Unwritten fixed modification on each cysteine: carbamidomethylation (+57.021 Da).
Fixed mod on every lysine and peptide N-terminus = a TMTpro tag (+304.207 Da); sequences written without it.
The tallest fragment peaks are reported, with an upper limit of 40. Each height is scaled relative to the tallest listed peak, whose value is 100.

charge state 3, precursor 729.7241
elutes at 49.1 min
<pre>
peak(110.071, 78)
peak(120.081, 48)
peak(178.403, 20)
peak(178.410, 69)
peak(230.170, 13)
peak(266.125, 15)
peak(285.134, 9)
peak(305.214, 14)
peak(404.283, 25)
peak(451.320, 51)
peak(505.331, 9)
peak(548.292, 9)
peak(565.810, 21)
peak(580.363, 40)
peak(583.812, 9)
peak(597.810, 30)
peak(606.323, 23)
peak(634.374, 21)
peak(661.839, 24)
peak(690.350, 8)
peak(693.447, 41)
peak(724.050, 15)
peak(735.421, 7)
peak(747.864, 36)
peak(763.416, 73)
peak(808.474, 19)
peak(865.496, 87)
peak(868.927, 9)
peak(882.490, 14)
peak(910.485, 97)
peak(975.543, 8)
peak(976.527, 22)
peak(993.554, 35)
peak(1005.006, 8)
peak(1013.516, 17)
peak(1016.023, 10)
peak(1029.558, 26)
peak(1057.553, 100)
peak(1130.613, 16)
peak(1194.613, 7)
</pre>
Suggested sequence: VTEEFFHQGDIEK (0.99)
Precursor mass error: -0.0 ppm | Explained intensity: 85% | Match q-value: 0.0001 | Source protein: High affinity 3',5'-cyclic-AMP phosphodiesterase 7A (PDE7A, Q13946)
Fragment ions:
<pre>
peak(110.071, 78) (Imm-H)
peak(120.081, 48) (Imm-F)
peak(178.403, 20) (?)
peak(178.410, 69) (?)
peak(230.170, 13) (?)
peak(266.125, 15) (int HQ)
peak(285.134, 9) (int FH)
peak(305.214, 14) (cleaved tag)
peak(404.283, 25) (b1)
peak(451.320, 51) (y1)
peak(505.331, 9) (b2)
peak(548.292, 9) (?)
peak(565.810, 21) (y7 2+)
peak(580.363, 40) (y2)
peak(583.812, 9) (?)
peak(597.810, 30) (b7 2+)
peak(606.323, 23) (?)
peak(634.374, 21) (b3)
peak(661.839, 24) (b8 2+)
peak(690.350, 8) (b9 2+)
peak(693.447, 41) (y3)
peak(724.050, 15) (p-NH3 3+)
peak(735.421, 7) (a4)
peak(747.864, 36) (b10 2+)
peak(763.416, 73) (b4)
peak(808.474, 19) (y4)
peak(865.496, 87) (y5)
peak(868.927, 9) (b12 2+)
peak(882.490, 14) (a5)
peak(910.485, 97) (b5)
peak(975.543, 8) (y6-H2O)
peak(976.527, 22) (y6-NH3)
peak(993.554, 35) (y6)
peak(1005.006, 8) (?)
peak(1013.516, 17) (?)
peak(1016.023, 10) (?)
peak(1029.558, 26) (a6)
peak(1057.553, 100) (b6)
peak(1130.613, 16) (y7)
peak(1194.613, 7) (b7)
</pre>

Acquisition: Species sampled: Homo sapiens. Digestion of the proteins employed trypsin. Recorded with HCD fragmentation (instrument: Orbitrap Fusion Lumos).